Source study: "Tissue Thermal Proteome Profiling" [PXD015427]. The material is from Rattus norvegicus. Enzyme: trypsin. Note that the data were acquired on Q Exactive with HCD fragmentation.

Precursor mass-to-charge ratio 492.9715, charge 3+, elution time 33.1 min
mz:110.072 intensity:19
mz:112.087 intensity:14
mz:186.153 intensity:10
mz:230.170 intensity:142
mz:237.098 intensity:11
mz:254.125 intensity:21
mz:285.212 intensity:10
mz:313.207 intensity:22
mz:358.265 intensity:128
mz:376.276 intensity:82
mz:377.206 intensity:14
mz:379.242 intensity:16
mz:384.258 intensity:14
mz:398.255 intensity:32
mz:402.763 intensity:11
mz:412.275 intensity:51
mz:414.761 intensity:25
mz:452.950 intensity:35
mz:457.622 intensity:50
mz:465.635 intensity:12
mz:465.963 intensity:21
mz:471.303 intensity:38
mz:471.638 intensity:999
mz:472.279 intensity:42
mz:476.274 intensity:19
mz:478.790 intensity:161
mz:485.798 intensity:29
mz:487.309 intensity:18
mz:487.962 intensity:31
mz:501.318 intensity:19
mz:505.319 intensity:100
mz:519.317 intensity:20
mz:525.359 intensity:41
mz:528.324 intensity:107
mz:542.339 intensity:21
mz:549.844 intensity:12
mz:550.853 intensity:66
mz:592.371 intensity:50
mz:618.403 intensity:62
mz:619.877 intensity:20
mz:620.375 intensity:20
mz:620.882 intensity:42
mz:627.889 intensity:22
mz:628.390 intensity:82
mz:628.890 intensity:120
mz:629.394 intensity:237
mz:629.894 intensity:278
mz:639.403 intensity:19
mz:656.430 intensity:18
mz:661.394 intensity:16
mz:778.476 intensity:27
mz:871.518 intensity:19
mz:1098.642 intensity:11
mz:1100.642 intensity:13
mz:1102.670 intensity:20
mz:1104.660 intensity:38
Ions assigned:
immonium R-NH3	112.087
tag ion	230.170
y1-H2O	358.265
y1	376.276
b1	377.206
y4-NH3 2+	379.242
b2-CH4SO	412.275
precursor-CH4SO 3+	471.638
b2	476.274
y2-H2O	487.309
y6 2+	501.318
y2	505.319
b3-CH4SO	525.359
y7-NH3 2+	542.339
y7 2+	550.853
y3	618.403
b4-CH4SO	639.403
y5-NH3	871.518
Peptide: (tmt)-M(ox)VINRLEK(tmt) (fairly confident, 90%)
PTMs: a TMT 6/10/11-plex tag on the N-terminus, oxidation on M1 and a TMT 6/10/11-plex tag on K8; Elemental formula: C59[13C]8H119N15[15N]2O17S; Mass error: +1.8 ppm; Matched intensity: 51%; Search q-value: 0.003; Protein match: T-complex protein 1 subunit theta (Cct8, D4ACB8); Species: Rattus norvegicus; Residues the ladder does not order: I3-R5